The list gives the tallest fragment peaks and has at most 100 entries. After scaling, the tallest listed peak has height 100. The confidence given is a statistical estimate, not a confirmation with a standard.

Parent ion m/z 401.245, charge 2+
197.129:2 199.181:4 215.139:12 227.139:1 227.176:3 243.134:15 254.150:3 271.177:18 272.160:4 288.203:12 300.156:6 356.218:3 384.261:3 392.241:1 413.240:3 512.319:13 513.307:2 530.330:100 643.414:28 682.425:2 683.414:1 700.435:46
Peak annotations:
288.203: y2 +IR
530.330: y4 +EI
643.414: y5 +I
700.435: y6 +G
272.160: b3 +TGI
271.177: y2-NH3
384.261: y3-NH3
512.319: y4-H2O
513.307: y4-NH3
682.425: y6-H2O
683.414: y6-NH3
254.150: b3-H2O
392.241: precursor-H2O^2+
199.181: internal-II-CO
215.139: internal-IE-CO
227.176: internal-II
243.134: internal-IE
300.156: internal-GIE
356.218: internal-IEI
413.240: internal-GIEI
Proposed peptide: TGIEIIR (high)
Chemical formula: C35H64N10O11
Explained intensity: 99%
Cleavages seen: 4 of 6
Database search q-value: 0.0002
Stretches of unproven order: E4-I5, I6-R7

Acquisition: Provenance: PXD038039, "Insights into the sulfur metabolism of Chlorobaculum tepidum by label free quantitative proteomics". The sample was obtained from Chlorobaculum tepidum TLS. The sample: material: extracellular sulfur globules; time: 20 hours post incubation. Protease: trypsin. Which fragmentation method? HCD.